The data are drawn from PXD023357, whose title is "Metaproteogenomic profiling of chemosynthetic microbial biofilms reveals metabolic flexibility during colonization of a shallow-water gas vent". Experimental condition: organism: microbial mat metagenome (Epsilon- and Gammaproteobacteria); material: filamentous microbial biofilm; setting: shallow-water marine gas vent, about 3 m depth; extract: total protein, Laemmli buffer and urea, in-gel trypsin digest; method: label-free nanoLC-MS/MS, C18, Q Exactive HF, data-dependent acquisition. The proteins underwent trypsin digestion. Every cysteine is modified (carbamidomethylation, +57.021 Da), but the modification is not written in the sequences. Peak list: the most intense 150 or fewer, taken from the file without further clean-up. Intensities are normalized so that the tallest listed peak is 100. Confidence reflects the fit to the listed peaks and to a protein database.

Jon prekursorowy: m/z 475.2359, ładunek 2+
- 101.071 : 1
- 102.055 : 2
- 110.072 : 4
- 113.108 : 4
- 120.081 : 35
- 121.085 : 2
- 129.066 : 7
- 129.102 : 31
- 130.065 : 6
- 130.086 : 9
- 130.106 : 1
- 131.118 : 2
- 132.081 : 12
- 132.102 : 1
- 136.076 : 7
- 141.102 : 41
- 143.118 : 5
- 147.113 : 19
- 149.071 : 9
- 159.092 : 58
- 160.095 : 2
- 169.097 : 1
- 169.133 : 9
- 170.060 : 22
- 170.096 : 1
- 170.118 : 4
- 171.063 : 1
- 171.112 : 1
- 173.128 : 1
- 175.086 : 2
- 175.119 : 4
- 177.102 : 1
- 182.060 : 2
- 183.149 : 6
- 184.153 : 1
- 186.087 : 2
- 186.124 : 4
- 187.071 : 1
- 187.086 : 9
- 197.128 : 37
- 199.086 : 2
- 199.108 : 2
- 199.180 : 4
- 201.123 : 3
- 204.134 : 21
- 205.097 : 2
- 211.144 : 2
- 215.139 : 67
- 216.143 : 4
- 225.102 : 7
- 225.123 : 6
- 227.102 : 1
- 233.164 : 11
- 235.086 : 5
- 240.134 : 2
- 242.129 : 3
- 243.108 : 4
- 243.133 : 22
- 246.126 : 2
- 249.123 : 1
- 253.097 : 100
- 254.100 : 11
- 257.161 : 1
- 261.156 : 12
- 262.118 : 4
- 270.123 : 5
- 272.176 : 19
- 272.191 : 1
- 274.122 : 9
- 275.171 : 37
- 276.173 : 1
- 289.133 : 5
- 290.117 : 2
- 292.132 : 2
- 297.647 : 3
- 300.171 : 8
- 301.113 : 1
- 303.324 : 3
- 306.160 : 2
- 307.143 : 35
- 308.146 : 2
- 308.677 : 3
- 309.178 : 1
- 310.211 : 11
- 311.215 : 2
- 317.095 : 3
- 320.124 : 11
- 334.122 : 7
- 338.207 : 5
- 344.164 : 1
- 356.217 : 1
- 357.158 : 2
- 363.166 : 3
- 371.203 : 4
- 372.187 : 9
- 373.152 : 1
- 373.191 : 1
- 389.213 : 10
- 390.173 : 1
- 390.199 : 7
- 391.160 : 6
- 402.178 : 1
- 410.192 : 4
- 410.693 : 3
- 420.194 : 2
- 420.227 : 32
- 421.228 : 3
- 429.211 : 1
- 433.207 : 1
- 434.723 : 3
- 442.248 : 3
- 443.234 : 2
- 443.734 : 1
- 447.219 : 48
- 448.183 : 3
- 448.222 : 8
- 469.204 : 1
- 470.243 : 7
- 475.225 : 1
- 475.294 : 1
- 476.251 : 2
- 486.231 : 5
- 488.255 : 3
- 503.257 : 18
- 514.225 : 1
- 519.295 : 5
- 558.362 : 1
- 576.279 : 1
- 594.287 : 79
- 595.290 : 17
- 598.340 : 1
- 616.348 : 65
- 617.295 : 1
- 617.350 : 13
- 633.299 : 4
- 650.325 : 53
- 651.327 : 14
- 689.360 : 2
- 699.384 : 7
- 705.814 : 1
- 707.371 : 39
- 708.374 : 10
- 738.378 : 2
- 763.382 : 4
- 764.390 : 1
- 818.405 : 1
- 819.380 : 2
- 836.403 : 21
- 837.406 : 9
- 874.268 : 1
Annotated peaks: 147.113 y1+ | 307.143 y2+ | 420.227 y3+ | 519.295 y4+ | 616.348 y5+ | 308.677 y5++ | 763.382 y6+ | 334.122 b2+ | 129.102 y1-H2O+ | 130.086 y1-NH3+ | 289.133 y2-H2O+ | 290.117 y2-NH3+ | 699.384 y6-CH4SO+ | 270.123 b2-CH4SO+ | 443.234 p-CH4SO++ | 159.092 immonium W | 130.106 y1-H2O+ isotope | 160.095 immonium W isotope | 308.146 y2+ isotope | 309.178 y5++ isotope | 421.228 y3+ isotope | 443.734 p-CH4SO++ isotope | 617.350 y5+ isotope | 764.390 y6+ isotope
Hits:
1. WM(ox)PVLCK, firm
PTMs: oxidation on M2; Molecular formula: C43H68N10O10S2; Theoretical neutral mass: 948.4561 Da; Error: +1.2 ppm; Matched intensity: 22%; Bond coverage: 6 of 6; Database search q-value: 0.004; Precursor neutral mass: 948.457 Da; Order taken from the database: none